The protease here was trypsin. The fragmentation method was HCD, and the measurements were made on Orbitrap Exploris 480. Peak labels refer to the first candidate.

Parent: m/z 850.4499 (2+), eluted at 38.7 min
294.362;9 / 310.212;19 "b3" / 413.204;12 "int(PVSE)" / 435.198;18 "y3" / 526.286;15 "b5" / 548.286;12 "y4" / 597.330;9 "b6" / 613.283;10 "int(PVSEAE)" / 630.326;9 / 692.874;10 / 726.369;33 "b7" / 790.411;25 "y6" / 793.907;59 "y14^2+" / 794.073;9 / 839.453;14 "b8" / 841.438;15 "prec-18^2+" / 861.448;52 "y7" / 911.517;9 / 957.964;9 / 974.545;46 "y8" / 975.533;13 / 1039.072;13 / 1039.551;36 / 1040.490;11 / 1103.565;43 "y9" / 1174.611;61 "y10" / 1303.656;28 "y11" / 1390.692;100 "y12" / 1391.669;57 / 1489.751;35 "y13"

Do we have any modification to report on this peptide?
No, there is none to report.

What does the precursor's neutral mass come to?
In daltons, 1698.885, from (m/z − 1.00728) × 2.

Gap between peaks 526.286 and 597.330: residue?
Gap of 71.044 observed, consistent with residue mass 71.037 for alanine (A).

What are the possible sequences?
LPVSEAELAELIMER 99%